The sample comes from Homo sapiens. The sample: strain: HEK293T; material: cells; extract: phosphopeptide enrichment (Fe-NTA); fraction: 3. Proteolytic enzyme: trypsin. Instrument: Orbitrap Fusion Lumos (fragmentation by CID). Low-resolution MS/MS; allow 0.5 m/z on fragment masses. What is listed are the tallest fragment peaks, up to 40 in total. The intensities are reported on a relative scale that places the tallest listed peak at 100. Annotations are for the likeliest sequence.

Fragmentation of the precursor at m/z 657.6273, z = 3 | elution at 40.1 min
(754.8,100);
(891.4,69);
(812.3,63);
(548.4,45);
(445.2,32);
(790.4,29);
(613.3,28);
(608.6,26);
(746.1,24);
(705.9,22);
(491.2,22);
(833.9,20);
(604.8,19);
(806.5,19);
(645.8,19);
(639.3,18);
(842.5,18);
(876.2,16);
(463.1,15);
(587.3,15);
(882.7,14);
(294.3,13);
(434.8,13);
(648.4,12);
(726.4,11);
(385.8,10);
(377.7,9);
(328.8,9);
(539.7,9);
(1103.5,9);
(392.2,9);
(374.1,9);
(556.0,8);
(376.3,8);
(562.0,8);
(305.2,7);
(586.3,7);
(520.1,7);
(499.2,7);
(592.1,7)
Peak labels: 376.3 = y1 +K(tmt); 587.3 = y3 +PN; 294.3 = y3^2; 377.7 = y4^2 +S(ph); 434.8 = y5^2 +N; 491.2 = y6^2 +L; 548.4 = y7^2 +N; 604.8 = y8^2 +I; 726.4 = y10^2 +QD; 754.8 = y11^2 +G; 790.4 = y12^2 +A; 833.9 = y13^2 +S; 891.4 = y14^2 +D; 305.2 = b2 +(ac)-M(ox)D; 392.2 = b3 +S; 463.1 = b4 +A; 520.1 = b5 +G; 648.4 = b6 +Q; 876.2 = b8 +DI; 1103.5 = b10 +NL; 328.8 = y4-98^2; 385.8 = y5-98^2; 499.2 = y7-98^2; 556.0 = y8-98^2; 613.3 = y9-98^2; 705.9 = y11-98^2; 842.5 = y14-98^2; 374.1 = b3-18; 445.2 = b4-18
Sequences that fit:
* (ac)-M(ox)DSAGQDINLNS(ph)PNK(tmt) (confidence 99%)
Mods: acetylation on the N-terminus, oxidation on M1, phosphorylation on S12 and a TMT 6/10/11-plex tag on K15
Molecular formula: C74[13C]4H129N21[15N]O33PS
Cleavages seen: 13 of 14
Source protein: Tumor protein D54 (TPD52L2, O43399)
Species: Homo sapiens
Precursor neutral mass: 1969.860 Da